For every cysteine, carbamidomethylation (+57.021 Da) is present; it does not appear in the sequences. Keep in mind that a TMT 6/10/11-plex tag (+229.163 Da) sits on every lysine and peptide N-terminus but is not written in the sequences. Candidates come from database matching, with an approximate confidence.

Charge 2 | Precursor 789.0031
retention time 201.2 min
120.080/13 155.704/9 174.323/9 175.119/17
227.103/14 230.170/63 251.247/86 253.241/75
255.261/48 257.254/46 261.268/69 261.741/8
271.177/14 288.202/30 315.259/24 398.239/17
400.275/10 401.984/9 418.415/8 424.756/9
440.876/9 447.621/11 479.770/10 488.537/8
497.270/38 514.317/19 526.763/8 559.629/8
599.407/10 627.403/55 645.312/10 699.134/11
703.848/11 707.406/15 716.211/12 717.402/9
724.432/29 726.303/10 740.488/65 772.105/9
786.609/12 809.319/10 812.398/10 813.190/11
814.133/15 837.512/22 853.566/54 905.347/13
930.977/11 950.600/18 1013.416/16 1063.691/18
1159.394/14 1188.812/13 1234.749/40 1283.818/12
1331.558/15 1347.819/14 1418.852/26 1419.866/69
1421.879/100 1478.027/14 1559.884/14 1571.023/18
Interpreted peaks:
mz,ion
175.119,y1
230.170,intact tag
271.177,y2-17
288.202,y2
315.259,a1
398.239,int(GNLI)
400.275,b2
497.270,y4-17
514.317,b3
599.407,a4
627.403,b4
707.406,y6-17
724.432,y6
740.488,b5
837.512,y7
853.566,b6
950.600,y8
1063.691,b8
1234.749,y11
Rank 1: LGNLIIPLPEIR, high
Formula: C71[13C]4H130N17[15N]O18 | Theoretical neutral mass: 1575.9915 Da | Error: +0.1 ppm | Intensity explained: 37% | Measured neutral mass: 1575.992 Da | Order not fixed by the main ion series: P7-L8, P9-E10

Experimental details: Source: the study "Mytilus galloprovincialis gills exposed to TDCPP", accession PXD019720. The sample under study is from Mytilus galloprovincialis. Conditions of this sample: run type: fraction series; material: gills; mixed conditions: control, solvent control (acetone) and TDCPP 10 µg/L at 7 and 28 days; extract: high pH reversed-phase peptide fraction; fraction: fraction 8. Digest: trypsin. Data were collected on LTQ Orbitrap Elite.